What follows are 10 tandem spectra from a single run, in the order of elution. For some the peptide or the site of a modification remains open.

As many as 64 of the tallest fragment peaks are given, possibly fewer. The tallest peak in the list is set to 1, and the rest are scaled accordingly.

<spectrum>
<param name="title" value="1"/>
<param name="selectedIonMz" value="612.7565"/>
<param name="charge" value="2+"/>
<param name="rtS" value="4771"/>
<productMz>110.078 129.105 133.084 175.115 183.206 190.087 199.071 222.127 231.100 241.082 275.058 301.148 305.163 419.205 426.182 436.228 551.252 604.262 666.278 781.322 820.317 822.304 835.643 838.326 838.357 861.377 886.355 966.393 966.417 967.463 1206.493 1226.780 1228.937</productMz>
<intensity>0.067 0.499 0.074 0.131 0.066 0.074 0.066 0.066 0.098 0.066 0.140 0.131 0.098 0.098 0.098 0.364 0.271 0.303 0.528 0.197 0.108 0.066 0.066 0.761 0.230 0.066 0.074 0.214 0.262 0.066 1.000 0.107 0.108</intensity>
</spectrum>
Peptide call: EEKGDN(deam)DNFR (prob. 99%)
Labelled peaks:
ion	m/z
y1	175.12
b2-H2O	241.08
KGD internal	301.15
y3-NH3	419.21
y3	436.23
y4	551.25
y5	666.28
y7-H2O	820.32
y7	838.33
y8	966.42

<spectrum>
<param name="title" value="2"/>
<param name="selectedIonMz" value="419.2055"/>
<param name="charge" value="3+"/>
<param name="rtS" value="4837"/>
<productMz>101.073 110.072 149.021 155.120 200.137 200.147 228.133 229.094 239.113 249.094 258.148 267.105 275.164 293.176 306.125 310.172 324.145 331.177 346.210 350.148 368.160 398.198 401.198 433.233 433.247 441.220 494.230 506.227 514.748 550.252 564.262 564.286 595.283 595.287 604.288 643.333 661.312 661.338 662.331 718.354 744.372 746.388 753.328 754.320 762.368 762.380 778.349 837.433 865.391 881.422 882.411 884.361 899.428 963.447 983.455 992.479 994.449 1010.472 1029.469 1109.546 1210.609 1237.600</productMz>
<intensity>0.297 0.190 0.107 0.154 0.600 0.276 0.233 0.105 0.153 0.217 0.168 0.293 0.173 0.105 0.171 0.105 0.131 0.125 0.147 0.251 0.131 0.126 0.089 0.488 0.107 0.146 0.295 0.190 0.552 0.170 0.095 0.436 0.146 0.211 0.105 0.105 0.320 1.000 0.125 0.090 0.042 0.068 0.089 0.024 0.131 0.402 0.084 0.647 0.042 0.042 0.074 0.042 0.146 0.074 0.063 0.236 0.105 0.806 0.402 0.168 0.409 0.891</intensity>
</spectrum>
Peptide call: (cam)-AVEHTPMSAQK (prob. 75%)
Labelled peaks:
ion	m/z
a1	101.07
imm(H)	110.07
a2	200.14
b2	228.13
HT internal	239.11
y2-NH3	258.15
y6²⁺	331.18
y3	346.21
EHT-H2O internal	350.15
EHT internal	368.16
y4	433.25
y8-H2O²⁺	441.22
b4	494.23
y9-NH3²⁺	506.23
y9²⁺	514.75
y5	564.29
b5	595.28
y6-H2O	643.33
y6	661.34
y7-H2O	744.37
y7	762.38
y8-H2O	881.42
y8-NH3	882.41
y8	899.43
b9-H2O	963.45
y9-H2O	1010.47
y10-H2O	1109.55

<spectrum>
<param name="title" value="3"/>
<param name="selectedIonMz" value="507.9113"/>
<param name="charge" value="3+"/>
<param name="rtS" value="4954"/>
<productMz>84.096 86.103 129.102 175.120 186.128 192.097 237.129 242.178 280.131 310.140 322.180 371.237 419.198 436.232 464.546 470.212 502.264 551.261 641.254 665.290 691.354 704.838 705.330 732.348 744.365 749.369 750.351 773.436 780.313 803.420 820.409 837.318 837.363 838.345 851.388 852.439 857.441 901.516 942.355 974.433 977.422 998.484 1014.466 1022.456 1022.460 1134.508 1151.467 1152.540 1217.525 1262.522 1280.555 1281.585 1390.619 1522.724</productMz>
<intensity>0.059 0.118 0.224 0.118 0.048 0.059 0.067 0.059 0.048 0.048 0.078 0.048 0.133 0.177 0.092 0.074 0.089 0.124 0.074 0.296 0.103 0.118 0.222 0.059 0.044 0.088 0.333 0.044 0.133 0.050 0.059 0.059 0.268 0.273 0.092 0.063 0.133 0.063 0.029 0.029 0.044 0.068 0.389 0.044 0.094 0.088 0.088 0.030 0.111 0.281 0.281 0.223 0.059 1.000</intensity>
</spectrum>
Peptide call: LKEEK(cam)GDNDNFR (prob. 45%); or LKEE(cam)KGDNDNFR (prob. 10%); or LKEEKGD(cam)NDNFR (prob. 5%); or LKE(cam)EKGDNDNFR (prob. 5%)
The site of the modification is ambiguous.
Labelled peaks, assuming the first:
ion	m/z
y1	175.12
y3-NH3	419.20
y3	436.23
y4	551.26
y5	665.29
y11²⁺	704.84
y6	780.31
y7	837.36
b7	857.44
y8	1022.46
y10-H2O	1262.52
y10	1280.56
y11-H2O	1390.62

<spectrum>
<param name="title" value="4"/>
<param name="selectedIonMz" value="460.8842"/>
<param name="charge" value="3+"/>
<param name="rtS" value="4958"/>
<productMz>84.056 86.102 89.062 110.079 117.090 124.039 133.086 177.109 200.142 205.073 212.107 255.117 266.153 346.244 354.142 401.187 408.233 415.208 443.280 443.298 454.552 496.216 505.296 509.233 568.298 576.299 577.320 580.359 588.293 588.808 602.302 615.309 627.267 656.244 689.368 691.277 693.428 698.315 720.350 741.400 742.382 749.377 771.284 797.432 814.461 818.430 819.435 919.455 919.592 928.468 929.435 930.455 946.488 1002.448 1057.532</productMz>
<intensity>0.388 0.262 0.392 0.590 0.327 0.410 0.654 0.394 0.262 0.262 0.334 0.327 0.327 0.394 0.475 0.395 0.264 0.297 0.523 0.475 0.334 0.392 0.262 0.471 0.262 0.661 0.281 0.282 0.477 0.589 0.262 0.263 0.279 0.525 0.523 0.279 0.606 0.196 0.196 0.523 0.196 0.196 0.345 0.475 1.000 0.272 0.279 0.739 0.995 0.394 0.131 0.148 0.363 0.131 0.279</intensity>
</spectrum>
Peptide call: GM(ox)TQQELDDAKK selected as M+1 (prob. 98%)
Labelled peaks:
ion	m/z
y3	346.24
prec-H2O³⁺	454.55
y5	576.30
y10²⁺	588.29
b6	691.28
y7	818.43
y7 iso1	819.44
y8-H2O	928.47
y8	946.49
y9-NH3	1057.53

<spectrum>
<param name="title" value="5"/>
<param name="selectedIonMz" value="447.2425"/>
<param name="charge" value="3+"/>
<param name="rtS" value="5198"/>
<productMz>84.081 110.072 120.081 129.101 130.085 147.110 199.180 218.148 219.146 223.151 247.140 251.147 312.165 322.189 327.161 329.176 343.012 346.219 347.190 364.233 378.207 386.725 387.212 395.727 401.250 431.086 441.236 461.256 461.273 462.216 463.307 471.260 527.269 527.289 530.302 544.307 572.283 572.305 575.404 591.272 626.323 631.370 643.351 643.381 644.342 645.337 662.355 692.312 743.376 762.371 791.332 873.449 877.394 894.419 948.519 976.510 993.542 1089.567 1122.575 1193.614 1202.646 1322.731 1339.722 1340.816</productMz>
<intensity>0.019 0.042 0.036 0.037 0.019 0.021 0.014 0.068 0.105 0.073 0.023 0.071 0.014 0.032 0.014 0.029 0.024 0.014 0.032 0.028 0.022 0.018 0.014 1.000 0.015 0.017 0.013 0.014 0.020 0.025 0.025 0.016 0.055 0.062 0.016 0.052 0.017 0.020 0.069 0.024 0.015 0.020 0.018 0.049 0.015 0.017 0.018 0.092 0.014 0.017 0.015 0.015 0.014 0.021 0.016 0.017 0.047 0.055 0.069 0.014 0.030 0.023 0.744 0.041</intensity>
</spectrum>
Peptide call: HILVK(cam)TEDEAK (prob. 85%)
Labelled peaks:
ion	m/z
imm(K-NH3)	84.08
imm(H)	110.07
y1-H2O	129.10
y1-NH3	130.09
y1	147.11
y2	218.15
b4-H2O²⁺	223.15
b2	251.15
y3-H2O	329.18
b3-H2O	346.22
y3	347.19
b3	364.23
prec-H2O³⁺	441.24
y4	462.22
b4	463.31
y5	591.27
y6	692.31
y8	976.51
b8	993.54
y9	1089.57
b9	1122.58
b10	1193.61
y10	1202.65
prec	1339.72

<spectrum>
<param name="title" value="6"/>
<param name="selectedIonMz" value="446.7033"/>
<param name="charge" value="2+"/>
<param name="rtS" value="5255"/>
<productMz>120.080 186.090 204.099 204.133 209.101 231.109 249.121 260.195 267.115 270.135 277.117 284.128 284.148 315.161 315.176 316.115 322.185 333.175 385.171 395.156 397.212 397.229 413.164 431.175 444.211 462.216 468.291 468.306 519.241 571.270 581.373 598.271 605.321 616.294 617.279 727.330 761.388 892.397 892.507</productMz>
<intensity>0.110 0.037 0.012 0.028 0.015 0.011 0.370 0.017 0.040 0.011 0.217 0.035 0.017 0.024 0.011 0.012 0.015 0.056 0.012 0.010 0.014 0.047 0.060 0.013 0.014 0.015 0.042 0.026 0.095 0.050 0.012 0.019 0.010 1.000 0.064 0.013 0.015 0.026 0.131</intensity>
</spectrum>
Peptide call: FEPGEEK(cam) (prob. 50%); or FEPGEE(cam)K (prob. 15%)
The site of the modification is ambiguous.
Labelled peaks, assuming the first:
ion	m/z
imm(F)	120.08
y1	204.13
a2	249.12
b2	277.12
y2-H2O	315.16
GEE internal	316.12
y2	333.18
EPGE internal	413.16
y3-H2O	444.21
y3	462.22
y4	519.24
y5-H2O	598.27
y5	616.29
y6-H2O	727.33
prec	892.40

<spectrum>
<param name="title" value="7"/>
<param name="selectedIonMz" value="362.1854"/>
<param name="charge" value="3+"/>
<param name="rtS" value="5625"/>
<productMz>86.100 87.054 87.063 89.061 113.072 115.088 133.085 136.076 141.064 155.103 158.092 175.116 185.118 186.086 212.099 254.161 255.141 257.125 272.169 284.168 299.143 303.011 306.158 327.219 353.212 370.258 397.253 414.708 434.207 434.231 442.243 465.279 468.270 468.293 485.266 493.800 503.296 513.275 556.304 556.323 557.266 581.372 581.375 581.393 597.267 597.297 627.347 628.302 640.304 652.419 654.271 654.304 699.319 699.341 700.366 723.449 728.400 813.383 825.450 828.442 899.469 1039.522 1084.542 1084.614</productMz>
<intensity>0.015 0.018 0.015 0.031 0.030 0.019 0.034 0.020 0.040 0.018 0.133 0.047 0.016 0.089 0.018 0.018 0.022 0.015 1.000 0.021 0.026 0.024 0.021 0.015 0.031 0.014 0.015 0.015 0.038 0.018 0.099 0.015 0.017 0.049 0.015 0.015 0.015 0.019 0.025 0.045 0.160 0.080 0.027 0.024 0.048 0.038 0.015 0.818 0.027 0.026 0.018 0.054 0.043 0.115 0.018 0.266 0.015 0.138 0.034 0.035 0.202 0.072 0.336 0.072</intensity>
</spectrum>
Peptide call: not identified

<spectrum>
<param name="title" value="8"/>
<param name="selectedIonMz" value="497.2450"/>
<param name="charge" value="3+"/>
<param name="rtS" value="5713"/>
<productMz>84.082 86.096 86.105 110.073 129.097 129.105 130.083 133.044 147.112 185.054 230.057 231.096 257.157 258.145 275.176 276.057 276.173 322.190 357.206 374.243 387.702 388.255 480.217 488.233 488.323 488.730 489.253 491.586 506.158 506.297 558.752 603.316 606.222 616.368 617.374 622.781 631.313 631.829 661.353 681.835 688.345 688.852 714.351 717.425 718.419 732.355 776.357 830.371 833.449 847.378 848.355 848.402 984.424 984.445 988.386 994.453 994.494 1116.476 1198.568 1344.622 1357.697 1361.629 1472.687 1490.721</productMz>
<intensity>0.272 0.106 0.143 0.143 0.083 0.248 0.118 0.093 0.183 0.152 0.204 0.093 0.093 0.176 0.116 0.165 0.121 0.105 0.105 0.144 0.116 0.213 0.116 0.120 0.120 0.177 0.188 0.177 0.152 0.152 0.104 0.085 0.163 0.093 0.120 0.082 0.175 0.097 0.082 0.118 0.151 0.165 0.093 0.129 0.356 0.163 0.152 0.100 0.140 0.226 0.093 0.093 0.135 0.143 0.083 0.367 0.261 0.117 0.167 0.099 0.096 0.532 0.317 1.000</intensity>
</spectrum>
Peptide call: KYTIHDENN(deam)QVK (prob. 75%); or KYTIHDEN(deam)NQVK (prob. 20%)
The site of the modification is ambiguous.
Labelled peaks, assuming the first:
ion	m/z
imm(K-NH3)	84.08
imm(L/I)	86.10
imm(H)	110.07
y1	147.11
y3-NH3	357.21
y3	374.24
b4	506.30
b9²⁺	558.75
y5	603.32
b10²⁺	622.78
y6-H2O	714.35
y6	732.36
y7	847.38
y8	984.45
b9	1116.48
y10	1198.57
y11-NH3	1344.62
y11	1361.63

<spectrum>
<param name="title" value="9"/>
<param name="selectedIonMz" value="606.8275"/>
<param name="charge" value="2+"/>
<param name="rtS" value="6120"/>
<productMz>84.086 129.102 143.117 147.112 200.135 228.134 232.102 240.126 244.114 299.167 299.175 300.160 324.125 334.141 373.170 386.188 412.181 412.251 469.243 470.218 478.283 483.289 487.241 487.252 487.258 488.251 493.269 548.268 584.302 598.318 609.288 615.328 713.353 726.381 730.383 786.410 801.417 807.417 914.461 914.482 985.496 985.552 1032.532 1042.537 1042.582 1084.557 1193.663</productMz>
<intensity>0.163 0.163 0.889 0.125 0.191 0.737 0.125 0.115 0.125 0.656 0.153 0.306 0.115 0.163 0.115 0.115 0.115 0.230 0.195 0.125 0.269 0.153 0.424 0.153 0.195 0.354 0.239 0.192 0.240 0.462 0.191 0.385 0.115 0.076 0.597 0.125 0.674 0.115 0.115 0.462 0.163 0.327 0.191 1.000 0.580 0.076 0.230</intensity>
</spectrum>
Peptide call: (cam)-IGALADKPNEK (prob. 90%)
Labelled peaks:
ion	m/z
y1-H2O	129.10
a1	143.12
y1	147.11
b2	228.13
b3	299.18
y3-NH3	373.17
b4	412.25
y4-H2O	469.24
y4-NH3	470.22
b5	483.29
y4	487.25
y9²⁺	493.27
b6	598.32
y6-NH3	713.35
y6	730.38
y7	801.42
y8	914.48
y10	1042.54

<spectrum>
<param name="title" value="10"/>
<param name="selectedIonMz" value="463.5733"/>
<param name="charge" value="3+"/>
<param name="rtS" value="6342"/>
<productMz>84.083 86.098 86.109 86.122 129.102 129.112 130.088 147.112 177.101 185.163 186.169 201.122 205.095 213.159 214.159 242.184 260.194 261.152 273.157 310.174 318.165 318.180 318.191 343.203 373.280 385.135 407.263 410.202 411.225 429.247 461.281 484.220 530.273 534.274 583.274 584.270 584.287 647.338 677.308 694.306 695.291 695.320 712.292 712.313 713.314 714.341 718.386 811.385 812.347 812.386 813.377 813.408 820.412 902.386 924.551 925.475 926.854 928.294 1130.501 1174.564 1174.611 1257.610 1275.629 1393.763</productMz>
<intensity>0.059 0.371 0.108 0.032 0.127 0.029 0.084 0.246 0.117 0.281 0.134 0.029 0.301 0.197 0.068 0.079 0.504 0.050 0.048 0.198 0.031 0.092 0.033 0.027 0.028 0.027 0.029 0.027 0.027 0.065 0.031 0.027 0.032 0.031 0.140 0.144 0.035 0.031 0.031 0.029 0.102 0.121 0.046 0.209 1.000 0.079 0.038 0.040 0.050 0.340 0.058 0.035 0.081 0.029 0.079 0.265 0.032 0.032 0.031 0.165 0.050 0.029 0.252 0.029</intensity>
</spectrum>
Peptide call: ITN(deam)NRNDVSINK (prob. 85%); or ITNNRN(deam)DVSINK (prob. 5%); or ITNN(deam)RNDVSINK (prob. 5%)
The site of the modification is ambiguous.
Labelled peaks, assuming the first:
ion	m/z
imm(L/I)	86.10
y1-H2O	129.10
imm(R)	129.11
y1-NH3	130.09
y1	147.11
y2	261.15
y9²⁺	530.27
b5-NH3	583.27
b6	714.34
b7-NH3	812.35
y10	1174.56
y11-H2O	1257.61
y11	1275.63

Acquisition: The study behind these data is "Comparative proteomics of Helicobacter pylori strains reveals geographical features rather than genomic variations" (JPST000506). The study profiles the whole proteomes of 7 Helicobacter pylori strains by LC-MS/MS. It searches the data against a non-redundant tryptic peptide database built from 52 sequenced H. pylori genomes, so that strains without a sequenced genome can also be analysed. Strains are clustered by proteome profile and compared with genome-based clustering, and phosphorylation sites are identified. Conditions of this sample: organism: Helicobacter pylori. Proteins were digested with trypsin.